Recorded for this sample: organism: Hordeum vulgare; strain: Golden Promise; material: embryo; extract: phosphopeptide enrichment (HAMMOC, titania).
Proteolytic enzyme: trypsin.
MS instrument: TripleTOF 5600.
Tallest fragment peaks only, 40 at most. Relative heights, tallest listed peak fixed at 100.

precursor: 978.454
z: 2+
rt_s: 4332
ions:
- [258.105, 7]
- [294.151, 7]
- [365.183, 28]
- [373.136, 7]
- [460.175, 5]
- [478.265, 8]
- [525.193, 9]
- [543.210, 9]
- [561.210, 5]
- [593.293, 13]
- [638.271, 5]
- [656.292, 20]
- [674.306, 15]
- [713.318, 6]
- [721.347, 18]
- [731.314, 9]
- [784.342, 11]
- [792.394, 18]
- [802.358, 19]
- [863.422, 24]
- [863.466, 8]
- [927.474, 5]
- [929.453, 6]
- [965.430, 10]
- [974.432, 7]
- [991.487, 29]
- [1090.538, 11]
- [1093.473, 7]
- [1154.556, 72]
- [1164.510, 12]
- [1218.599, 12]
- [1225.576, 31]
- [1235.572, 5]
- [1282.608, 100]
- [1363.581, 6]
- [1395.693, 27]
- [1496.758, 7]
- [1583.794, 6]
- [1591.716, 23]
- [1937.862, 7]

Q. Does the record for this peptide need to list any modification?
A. The answer is yes: oxidation on M18.

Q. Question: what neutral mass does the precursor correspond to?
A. Using (m/z − 1.00728) × 2, the mass is 1954.893 Da.

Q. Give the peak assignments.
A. y2 +M(+15.99)K at 294.151 | y3 +A at 365.183 | y4 +I at 478.265 | y5 +D at 593.293 | y6 +Q at 721.347 | y7 +A at 792.394 | y8 +A at 863.422 | y9 +Q at 991.487 | y10 +Y at 1154.556 | y11 +A at 1225.576 | y12 +G at 1282.608 | y13 +L at 1395.693 | y14 +T at 1496.758 | y15 +S at 1583.794 | b3 +DAA at 258.105 | b4 +D at 373.136 | b5 +S at 460.175 | b6 +T at 561.210 | b7 +L at 674.306 | b8 +G at 731.314 | b9 +A at 802.358 | b10 +Y at 965.430 | b11 +Q at 1093.473 | b12 +A at 1164.510 | b13 +A at 1235.572 | b16 +QDI at 1591.716 | b6-H2O at 543.210 | b7-H2O at 656.292 | b8-H2O at 713.318 | b9-H2O at 784.342

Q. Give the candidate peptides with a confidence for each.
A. DAADSTLGAYQAAQDIAM(+15.99)K (high)

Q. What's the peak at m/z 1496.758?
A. The peak at m/z 1496.758 is assigned to y14, which represents the last 14 residues (TLGAYQAAQDIAMK), charge 1+.